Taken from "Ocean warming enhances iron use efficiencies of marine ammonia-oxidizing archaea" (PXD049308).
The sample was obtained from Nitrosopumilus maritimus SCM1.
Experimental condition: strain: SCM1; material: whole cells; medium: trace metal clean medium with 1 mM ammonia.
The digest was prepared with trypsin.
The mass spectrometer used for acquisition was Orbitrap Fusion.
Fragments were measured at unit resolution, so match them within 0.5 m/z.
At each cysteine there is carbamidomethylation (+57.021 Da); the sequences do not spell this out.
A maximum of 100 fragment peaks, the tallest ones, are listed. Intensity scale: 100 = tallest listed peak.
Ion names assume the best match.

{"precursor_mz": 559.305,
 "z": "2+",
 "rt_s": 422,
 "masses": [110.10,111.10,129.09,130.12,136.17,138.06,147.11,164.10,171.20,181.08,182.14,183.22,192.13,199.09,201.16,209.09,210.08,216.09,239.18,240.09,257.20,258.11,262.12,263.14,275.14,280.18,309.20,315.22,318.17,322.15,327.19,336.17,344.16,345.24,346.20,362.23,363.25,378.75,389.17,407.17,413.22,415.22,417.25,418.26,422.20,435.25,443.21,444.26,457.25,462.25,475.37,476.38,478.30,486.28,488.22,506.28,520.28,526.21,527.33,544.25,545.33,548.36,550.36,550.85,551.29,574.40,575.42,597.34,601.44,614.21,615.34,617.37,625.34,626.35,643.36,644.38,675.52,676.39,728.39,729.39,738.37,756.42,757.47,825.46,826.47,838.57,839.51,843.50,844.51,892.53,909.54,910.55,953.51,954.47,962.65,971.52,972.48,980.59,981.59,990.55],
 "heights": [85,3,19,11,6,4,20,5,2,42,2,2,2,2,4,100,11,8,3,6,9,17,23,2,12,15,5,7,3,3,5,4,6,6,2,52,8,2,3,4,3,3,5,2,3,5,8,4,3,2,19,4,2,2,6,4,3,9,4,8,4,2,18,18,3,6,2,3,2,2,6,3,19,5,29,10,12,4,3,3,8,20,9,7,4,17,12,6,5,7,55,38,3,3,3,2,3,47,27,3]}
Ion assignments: y1+ +K at 147.11 | y2+ +Q at 275.14 | y3+ +S at 362.23 | y4+ +I at 475.37 | y5+ +V at 574.40 | y6+ +T at 675.52 | y7+ +Y at 838.57 | y8+ +A at 909.54 | y9+ +A at 980.59 | b2+ +HA at 209.09 | b3+ +A at 280.18 | b4+ +Y at 443.21 | b5+ +T at 544.25 | b6+ +V at 643.36 | b7+ +I at 756.42 | b8+ +S at 843.50 | b9+ +Q at 971.52 | y1-H2O+ at 129.09 | y2-H2O+ at 257.20 | y2-NH3+ at 258.11 | y3-NH3+ at 345.24 | y8-NH3+ at 892.53 | y9-H2O+ at 962.65 | b3-H2O+ at 262.12 | b5-H2O+ at 526.21 | b6-H2O+ at 625.34 | b7-H2O+ at 738.37 | b8-H2O+ at 825.46 | b9-H2O+ at 953.51 | a2+ at 181.08 | a4+ at 415.22 | a6+ at 615.34 | parent-H2O++ at 550.36 | Y immonium at 136.17 | y3+ 13C at 363.25 | y4+ 13C at 476.38 | b5+ 13C at 545.33 | y5+ 13C at 575.42 | b6-H2O+ 13C at 626.35 | b6+ 13C at 644.38 | y6+ 13C at 676.39 | b7+ 13C at 757.47 | b8-H2O+ 13C at 826.47 | y8+ 13C at 910.55 | y9+ 13C at 981.59
Best hit: HAAYTVISQK
Probability correct: 99%
Other contenders: none
Modified residues: none
Chemical formula: C50H80N14O15
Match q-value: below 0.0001
Protein's organism: Nitrosopumilus maritimus
Residues the ladder does not order: none